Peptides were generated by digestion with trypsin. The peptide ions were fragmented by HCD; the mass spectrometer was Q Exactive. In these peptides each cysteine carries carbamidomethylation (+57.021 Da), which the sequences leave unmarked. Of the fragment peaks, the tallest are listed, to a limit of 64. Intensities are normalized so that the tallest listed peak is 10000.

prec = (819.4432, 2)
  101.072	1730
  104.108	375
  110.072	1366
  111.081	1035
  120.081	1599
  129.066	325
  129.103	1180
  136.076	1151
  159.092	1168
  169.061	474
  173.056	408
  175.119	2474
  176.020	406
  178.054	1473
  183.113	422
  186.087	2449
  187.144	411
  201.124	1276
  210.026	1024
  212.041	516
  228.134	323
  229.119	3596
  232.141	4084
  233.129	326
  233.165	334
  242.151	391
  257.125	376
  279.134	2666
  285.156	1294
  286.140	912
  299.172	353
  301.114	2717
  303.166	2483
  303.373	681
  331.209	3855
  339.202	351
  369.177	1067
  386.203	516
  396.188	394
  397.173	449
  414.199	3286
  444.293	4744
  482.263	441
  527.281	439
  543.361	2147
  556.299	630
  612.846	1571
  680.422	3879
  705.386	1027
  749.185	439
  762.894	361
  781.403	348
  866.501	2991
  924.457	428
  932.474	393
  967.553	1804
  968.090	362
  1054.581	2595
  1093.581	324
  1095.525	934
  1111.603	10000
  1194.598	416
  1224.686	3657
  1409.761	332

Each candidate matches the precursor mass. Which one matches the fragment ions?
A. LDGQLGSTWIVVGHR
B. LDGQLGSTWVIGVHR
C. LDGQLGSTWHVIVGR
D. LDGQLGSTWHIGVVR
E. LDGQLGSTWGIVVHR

Answer: C
Count of matched b and y ions: 16 for A, 16 for B, 22 for C, 18 for D and 16 for E.

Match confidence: secure, 99%
Identified fragments: y1 (175.119) | y2 (232.141) | y3 (331.209) | y4 (444.293) | y5 (543.361) | y6 (680.422) | y7 (866.501) | y8 (967.553) | y9 (1054.581) | y10 (1111.603) | y10++ (556.299) | y11 (1224.686) | y11++ (612.846) | y13 (1409.761) | y13++ (705.386) | y14++ (762.894) | b2 (229.119) | b3 (286.140) | b4 (414.199) | b5 (527.281) | b10 (1095.525) | b11 (1194.598) | y10-H2O (1093.581) | b4-H2O (396.188) | b4-NH3 (397.173) | a2 (201.124) | a4 (386.203) | internal DG (173.056) | internal GQ (186.087) | internal QL (242.151) | internal GQL (299.172) | internal DGQ (301.114) | Imm-Q (101.072) | Imm-H (110.072) | Imm-W (159.092)